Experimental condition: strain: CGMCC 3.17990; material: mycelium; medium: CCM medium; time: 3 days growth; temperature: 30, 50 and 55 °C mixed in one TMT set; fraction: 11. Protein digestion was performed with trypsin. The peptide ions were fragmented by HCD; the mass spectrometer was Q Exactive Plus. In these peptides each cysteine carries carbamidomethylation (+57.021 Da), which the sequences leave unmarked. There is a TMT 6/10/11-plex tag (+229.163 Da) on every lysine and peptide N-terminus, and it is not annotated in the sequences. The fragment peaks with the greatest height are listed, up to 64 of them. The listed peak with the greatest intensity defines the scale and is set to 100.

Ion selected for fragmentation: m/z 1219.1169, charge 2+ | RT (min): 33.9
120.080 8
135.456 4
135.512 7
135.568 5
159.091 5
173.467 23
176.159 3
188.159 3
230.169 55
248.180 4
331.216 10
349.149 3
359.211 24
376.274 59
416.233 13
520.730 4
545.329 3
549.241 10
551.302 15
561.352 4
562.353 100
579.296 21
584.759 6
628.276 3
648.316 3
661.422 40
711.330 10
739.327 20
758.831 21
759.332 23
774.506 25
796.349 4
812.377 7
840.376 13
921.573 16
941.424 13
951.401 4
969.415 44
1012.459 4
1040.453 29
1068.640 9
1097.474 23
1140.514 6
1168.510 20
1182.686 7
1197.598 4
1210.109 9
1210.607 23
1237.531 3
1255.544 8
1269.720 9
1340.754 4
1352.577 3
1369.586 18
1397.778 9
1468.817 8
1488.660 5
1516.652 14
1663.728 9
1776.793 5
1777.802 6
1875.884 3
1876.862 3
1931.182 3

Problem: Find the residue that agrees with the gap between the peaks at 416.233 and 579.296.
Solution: The peaks are 163.063 apart, matching tyrosine (Y) with residue mass 163.063.

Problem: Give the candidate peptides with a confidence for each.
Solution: EGYCTEAGASNFFLVWK, 99%

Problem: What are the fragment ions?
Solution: 120.080 = F immonium | 159.091 = W immonium | 230.169 = intact tag | 331.216 = a(1) | 349.149 = internal-SNF | 359.211 = b(1) | 376.274 = y(1) | 416.233 = b(2) | 545.329 = y(2)-17 | 551.302 = a(3) | 562.353 = y(2) | 579.296 = b(3) | 661.422 = y(3) | 711.330 = a(4) | 739.327 = b(4) | 774.506 = y(4) | 812.377 = a(5) | 840.376 = b(5) | 921.573 = y(5) | 941.424 = a(6) | 951.401 = b(6)-18 | 969.415 = b(6) | 1012.459 = a(7) | 1040.453 = b(7) | 1068.640 = y(6) | 1097.474 = b(8) | 1140.514 = a(9) | 1168.510 = b(9) | 1182.686 = y(7) | 1210.109 = precursor-18(2+) | 1210.607 = precursor-17(2+) | 1237.531 = b(10)-18 | 1255.544 = b(10) | 1269.720 = y(8) | 1340.754 = y(9) | 1369.586 = b(11) | 1397.778 = y(10) | 1468.817 = y(11) | 1488.660 = a(12) | 1516.652 = b(12) | 1663.728 = b(13) | 1776.793 = b(14) | 1777.802 = b(14) 13C | 1875.884 = b(15)

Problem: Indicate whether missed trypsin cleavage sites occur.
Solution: No.

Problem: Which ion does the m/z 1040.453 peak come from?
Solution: The peak at m/z 1040.453 is the ion b(7), which here means the first 7 residues (EGYCTEA), charge 1+.

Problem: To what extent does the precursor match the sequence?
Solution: The deviation from the calculated m/z of 1219.1168 is +0.1 ppm.